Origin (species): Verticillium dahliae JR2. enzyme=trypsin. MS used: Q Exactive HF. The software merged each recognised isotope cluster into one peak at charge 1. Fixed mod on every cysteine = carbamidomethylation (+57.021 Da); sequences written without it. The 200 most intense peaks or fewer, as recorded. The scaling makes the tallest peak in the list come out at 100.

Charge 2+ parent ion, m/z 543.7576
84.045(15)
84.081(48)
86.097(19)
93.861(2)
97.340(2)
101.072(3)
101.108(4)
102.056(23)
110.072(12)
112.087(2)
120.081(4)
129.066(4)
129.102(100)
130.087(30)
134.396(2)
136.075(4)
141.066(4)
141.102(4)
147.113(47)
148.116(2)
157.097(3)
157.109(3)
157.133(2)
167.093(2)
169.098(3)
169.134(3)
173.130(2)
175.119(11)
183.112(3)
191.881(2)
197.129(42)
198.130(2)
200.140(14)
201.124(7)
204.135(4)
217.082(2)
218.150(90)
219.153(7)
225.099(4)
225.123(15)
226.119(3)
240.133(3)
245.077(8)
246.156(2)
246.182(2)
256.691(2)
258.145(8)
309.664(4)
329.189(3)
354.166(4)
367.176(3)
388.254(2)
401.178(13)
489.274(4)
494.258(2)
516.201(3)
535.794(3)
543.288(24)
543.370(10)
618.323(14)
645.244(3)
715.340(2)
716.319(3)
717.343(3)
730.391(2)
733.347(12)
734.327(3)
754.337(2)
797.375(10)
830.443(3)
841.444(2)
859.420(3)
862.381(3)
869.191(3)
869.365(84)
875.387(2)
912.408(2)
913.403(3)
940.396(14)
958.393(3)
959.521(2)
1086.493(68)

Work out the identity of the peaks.
147.11 = y1 | 218.15 = y2 | 489.27 = y4 | 618.32 = y5 | 309.66 = y5^2 | 733.35 = y6 | 367.18 = y6^2 | 225.12 = b2 | 354.17 = b3 | 754.34 = b6 | 869.37 = b7 | 940.40 = b8 | 129.10 = y1-18 | 130.09 = y1-17 | 200.14 = y2-18 | 201.12 = y2-17 | 715.34 = y6-18 | 716.32 = y6-17 | 84.05 = a1 | 197.13 = a2 | 912.41 = a8 | 217.08 = internal-ED-28 | 245.08 = internal-ED | 401.18 = internal-DER | 516.20 = internal-DERD | 84.08 = immonium K-17 | 86.10 = immonium L/I | 101.07 = immonium Q | 101.11 = immonium K | 102.06 = immonium E | 112.09 = immonium R-17 | 148.12 = y1 13C | 198.13 = a2 13C | 219.15 = y2 13C

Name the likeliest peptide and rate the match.
1. (pyro)-QLEDERDAK - near certain

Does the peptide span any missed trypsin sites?
Cleavage did not occur after R6; the total is 1.

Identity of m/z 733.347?
m/z 733.347 is y6: the last 6 residues (DERDAK), charge 1+.

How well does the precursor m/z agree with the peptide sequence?
With a calculated m/z of 543.7567, the error comes to +1.6 ppm.